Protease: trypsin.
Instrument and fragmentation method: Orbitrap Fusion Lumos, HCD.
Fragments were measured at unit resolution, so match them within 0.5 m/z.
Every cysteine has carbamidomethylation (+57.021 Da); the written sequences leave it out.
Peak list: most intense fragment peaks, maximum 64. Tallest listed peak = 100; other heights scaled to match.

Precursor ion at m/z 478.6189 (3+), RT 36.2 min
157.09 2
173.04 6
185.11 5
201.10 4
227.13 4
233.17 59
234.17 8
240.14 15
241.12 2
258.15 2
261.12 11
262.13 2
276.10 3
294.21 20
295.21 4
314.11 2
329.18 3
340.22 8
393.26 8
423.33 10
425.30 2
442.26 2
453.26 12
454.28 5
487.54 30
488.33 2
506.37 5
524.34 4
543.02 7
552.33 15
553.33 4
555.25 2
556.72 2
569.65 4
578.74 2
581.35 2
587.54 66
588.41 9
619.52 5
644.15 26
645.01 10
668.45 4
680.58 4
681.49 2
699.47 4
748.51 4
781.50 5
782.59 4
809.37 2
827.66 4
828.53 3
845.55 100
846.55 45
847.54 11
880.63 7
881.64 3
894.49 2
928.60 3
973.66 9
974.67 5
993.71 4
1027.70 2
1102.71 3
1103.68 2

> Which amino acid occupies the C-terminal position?
Residue: lysine (K).

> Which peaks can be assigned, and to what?
m/z 294.21: y2 +FK
m/z 393.26: y3 +V
m/z 506.37: y4 +L
m/z 619.52: y5 +L
m/z 748.51: y6 +E
m/z 845.55: y7 +P
m/z 423.33: y7^2+
m/z 973.66: y8 +K
m/z 487.54: y8^2+
m/z 1102.71: y9 +E
m/z 587.54: y10^2+ +A
m/z 644.15: y11^2+ +L
m/z 261.12: b2 +FL
m/z 928.60: b8
m/z 668.45: b6-H2O
m/z 233.17: a2
m/z 846.55: y7 iso1
m/z 974.67: y8 iso1
m/z 1103.68: y9 iso1

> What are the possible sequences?
FLAEKPELLVFK - 0.99

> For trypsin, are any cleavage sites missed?
The peptide contains none.

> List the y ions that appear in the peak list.
y2, y3, y4, y5, y6, y7, y8, y9, y10 and y11.